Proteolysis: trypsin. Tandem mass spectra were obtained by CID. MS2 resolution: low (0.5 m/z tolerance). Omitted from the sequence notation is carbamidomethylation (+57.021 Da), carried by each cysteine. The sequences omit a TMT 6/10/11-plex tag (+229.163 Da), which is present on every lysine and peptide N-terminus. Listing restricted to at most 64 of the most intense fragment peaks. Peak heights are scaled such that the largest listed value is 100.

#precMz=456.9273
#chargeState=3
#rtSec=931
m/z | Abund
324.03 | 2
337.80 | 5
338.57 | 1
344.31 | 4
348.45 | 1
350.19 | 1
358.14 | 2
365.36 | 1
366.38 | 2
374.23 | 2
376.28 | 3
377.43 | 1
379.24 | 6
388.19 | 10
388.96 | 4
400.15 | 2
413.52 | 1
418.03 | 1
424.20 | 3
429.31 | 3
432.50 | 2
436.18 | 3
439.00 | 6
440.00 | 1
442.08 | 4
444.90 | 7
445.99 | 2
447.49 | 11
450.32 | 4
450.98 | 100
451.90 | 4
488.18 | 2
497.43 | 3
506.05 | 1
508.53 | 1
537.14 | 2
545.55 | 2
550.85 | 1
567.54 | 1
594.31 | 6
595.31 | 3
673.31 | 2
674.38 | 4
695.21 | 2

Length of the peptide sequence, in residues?
The peptide has 8 residues.

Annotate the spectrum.
y1 at 376.28, y2 at 447.49, y3 at 594.31, b4 at 674.38, b4++ at 337.80, b5++ at 388.19, b7++ at 497.43, prec-H2O+++ at 450.98, y3 13C at 595.31

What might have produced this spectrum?
SYGHTFAK (good, 95%)

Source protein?
Brefeldin A-inhibited guanine nucleotide-exchange protein 2 (Arfgef2, A2A5R2, Mus musculus), residues 1368 to 1375.

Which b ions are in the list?
b4, b5 and b7.

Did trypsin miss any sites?
Missed sites: 0.

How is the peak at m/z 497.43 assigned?
m/z 497.43 is assigned as b7++, that is, the first 7 residues (SYGHTFA), charge 2+.